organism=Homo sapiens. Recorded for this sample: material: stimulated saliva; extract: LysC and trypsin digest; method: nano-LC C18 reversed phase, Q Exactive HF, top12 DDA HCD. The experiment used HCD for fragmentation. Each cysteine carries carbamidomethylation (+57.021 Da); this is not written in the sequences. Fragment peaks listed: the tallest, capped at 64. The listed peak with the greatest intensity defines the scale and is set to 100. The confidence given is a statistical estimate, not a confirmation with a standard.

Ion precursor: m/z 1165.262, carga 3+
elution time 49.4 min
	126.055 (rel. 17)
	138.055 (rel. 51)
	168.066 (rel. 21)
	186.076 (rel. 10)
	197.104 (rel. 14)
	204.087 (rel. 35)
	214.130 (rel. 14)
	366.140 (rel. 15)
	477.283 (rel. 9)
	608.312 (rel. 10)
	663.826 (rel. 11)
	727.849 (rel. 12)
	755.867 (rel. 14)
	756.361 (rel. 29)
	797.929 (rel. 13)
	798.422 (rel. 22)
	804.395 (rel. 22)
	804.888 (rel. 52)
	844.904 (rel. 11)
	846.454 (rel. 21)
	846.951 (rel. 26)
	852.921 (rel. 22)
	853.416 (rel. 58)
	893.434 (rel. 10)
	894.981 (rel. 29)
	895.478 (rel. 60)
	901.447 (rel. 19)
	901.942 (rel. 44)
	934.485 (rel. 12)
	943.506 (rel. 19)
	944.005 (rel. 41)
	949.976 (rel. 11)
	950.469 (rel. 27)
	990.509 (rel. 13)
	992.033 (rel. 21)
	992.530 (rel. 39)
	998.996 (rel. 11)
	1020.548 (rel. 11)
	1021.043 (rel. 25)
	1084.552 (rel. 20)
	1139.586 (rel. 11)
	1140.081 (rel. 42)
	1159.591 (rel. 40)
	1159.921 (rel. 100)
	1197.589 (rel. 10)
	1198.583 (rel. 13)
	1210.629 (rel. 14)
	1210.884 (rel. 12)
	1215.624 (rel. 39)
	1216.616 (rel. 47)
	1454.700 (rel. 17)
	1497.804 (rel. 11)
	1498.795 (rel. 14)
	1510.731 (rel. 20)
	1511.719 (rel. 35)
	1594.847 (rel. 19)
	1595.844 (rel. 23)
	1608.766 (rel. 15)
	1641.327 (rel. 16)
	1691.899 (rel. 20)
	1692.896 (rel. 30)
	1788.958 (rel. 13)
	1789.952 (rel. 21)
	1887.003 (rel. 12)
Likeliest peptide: GRPQGPPQQGGHQ(deam)QGPPPPPPGKPQGPPPQGGRPQ
Confidence in the match: 50%
Not ruled out: GRPQGPPQQGGHQQ(deam)GPPPPPPGKPQGPPPQGGRPQ, probability 10%; GRPQ(deam)GPPQQGGHQQGPPPPPPGKPQGPPPQGGRPQ, probability 10%; GRPQGPPQ(deam)QGGHQQGPPPPPPGKPQGPPPQGGRPQ, probability 10%
Same sequence; the site is what is uncertain.
Measured neutral mass: 3492.764 Da
Marked peaks (first sequence):
  1159.921 precursor-17^3+ isotope
  895.478 y18^2+ isotope
  853.416 b17^2+
  804.888 b16^2+
  901.942 b18^2+
  1140.081 b23^2+
  944.005 y19^2+ isotope
  1159.591 precursor-17^3+
  1215.624 y12
  992.530 y20^2+ isotope
  1511.719 b15
  1692.896 y17 isotope
  894.981 y18^2+
  756.361 b15^2+
  950.469 b19^2+
  846.951 y17^2+ isotope
  1021.043 y21^2+ isotope
  1595.844 y16 isotope
  992.033 y20^2+
  846.454 y17^2+
  1789.952 y18 isotope
  1691.899 y17
  1510.731 b31-17^2+
  1594.847 y16
  943.506 y19^2+
  1454.700 b14
  1608.766 b16
  197.104 b2-17
  1498.795 y15 isotope
  214.130 b2
  797.929 y16^2+
  1788.958 y18
  990.509 y10
  1198.583 y12-17
  727.849 b14^2+
  998.996 b20^2+
  663.826 b13^2+
  1020.548 y21^2+
  844.904 b17-17^2+
  1497.804 y15
  893.434 b18-17^2+
  608.312 y12^2+
  1197.589 b12
  477.283 internal-PPPGK